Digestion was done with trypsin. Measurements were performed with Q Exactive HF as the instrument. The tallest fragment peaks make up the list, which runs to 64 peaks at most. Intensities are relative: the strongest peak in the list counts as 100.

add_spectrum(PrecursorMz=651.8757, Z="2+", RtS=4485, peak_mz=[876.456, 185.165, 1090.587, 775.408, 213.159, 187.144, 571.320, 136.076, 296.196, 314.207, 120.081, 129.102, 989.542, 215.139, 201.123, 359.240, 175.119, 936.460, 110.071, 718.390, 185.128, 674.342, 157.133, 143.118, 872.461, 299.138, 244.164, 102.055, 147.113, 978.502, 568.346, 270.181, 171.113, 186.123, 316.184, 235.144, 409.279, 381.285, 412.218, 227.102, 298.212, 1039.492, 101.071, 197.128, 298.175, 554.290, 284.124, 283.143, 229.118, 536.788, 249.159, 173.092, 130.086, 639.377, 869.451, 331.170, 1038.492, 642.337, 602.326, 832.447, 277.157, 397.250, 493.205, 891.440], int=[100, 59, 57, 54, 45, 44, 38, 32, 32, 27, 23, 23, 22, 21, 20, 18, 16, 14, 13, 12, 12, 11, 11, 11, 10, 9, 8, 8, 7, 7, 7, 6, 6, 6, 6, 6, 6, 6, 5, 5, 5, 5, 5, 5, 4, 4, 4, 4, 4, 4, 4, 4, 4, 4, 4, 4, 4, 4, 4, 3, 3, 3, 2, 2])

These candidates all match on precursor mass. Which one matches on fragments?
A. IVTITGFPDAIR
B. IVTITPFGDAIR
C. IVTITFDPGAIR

A, peptide IVTITGFPDAIR. Count of matched b and y ions: 10 for A, 8 for B and 8 for C.

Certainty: 99%
Peak labels:
- y1 +R, 175.119
- y3 +AI, 359.240
- y5 +PD, 571.320
- y6 +F, 718.390
- y7 +G, 775.408
- y8 +T, 876.456
- y9 +I, 989.542
- y10 +T, 1090.587
- b2 +IV, 213.159
- b3 +T, 314.207
- y5-NH3, 554.290
- y10-H2O^2, 536.788
- b3-H2O, 296.196
- b4-H2O, 409.279
- a2, 185.165
- int(AI-CO), 157.133
- int(AI), 185.128
- int(TI-CO), 187.144
- int(TI-H2O), 197.128
- int(VT), 201.123
- int(TI), 215.139
- int(PDA), 284.124
- int(TIT-H2O), 298.175
- int(TIT), 316.184
- F immonium, 120.081